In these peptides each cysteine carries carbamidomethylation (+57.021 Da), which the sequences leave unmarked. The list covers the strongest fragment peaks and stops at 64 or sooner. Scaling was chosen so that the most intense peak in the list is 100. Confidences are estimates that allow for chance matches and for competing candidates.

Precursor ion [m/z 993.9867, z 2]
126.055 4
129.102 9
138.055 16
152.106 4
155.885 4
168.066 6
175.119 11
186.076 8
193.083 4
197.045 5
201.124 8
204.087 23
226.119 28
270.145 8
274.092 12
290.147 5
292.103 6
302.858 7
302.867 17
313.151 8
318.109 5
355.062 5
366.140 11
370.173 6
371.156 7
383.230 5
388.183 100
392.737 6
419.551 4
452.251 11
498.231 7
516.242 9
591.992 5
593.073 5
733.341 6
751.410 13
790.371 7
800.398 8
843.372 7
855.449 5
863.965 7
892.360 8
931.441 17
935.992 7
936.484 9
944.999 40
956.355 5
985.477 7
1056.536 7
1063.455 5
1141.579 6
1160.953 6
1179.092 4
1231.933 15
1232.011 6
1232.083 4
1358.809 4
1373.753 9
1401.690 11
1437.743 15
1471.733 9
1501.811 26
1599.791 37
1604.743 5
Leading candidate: TPALS(ph)PQRPLTTQQPQSG
Conf.: 90%
Also possible: none
Modifications: phosphorylation on S5 | Elemental formula: C81H136N25O31P | Monoisotopic mass: 1985.9572 Da | Error: +0.8 ppm | Matched intensity: 57% | Protein match: Synapsin-2 (SYN2, Q92777) | Species: Homo sapiens | Measured neutral mass: 1985.959 Da | Specificity: one end was not made by the enzyme | Residues whose order the peaks leave open: T1-A3, P6-R8, P9-L10, T11-Q13, P15-G18
Ions assigned:
| m/z | ion |
|---|---|
| 388.18 | y4 |
| 516.24 | y5 |
| 1056.54 | y10 |
| 1437.74 | y13 |
| 1604.74 | y14 |
| 270.15 | b3 |
| 383.23 | b4 |
| 931.44 | b8 |
| 1141.58 | b10 |
| 1471.73 | b13 |
| 1599.79 | b14 |
| 800.40 | b14^2 |
| 370.17 | y4-H2O |
| 371.16 | y4-NH3 |
| 498.23 | y5-H2O |
| 452.25 | b5-H3PO4 |
| 1373.75 | b13-H3PO4 |
| 1501.81 | b14-H3PO4 |
| 751.41 | b14-H3PO4^2 |
| 863.97 | b16-H3PO4^2 |
| 945.00 | precursor-H3PO4^2 |
| 985.48 | precursor-NH3^2 |
| 226.12 | int. PQ |
| 313.15 | int. PQS |

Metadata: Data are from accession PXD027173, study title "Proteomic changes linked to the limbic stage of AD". Species: Homo sapiens. The sample: material: brain tissue, entorhinal cortex; clinical group: Alzheimer's disease (Braak stage III-IV); extract: Fe(III)-IMAC phosphopeptide enrichment. The enzyme used for digestion was trypsin. Acquisition: HCD on Q Exactive HF.